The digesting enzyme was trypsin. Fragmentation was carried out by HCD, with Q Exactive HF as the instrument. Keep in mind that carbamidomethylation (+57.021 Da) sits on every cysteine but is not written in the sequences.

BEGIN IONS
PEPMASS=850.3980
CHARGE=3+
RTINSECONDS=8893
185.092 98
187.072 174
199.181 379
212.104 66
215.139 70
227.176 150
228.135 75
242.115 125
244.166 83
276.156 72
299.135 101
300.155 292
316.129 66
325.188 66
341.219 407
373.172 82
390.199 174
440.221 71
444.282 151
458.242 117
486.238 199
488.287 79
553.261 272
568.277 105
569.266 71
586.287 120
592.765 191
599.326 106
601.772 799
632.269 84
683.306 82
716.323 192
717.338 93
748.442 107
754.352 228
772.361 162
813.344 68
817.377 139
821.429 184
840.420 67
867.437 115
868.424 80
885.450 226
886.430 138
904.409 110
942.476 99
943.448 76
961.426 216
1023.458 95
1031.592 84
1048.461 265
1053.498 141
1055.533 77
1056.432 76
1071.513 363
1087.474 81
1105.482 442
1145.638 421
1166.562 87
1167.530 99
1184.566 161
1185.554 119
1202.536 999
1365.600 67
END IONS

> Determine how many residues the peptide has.
23 amino acid residues.

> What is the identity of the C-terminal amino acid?
K, that is, lysine.

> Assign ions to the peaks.
int GE 187.072, int PGS 242.115, y2 276.156, int PGSG 299.135, int GLE 300.155, int EW 316.129, y3-NH3 373.172, y3 390.199, b5-NH3 440.221, int GLEW 486.238, y4 553.261, b6-H2O 568.277, b6-NH3 569.266, b6 586.287, y11-H2O++ 592.765, y11++ 601.772, y12++ 683.306, y5 716.323, b7-H2O 754.352, b7 772.361, y6 817.377, b8-H2O 867.437, b8-NH3 868.424, b8 885.450, y7 904.409, b9 942.476, y8 961.426, y9 1048.461, b10-H2O 1053.498, b10 1071.513, y10-H2O 1087.474, y10 1105.482, y11 1202.536, y12 1365.600

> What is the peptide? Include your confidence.
* TGQGLEWIGEIYPGSGSTYYNEK (99%)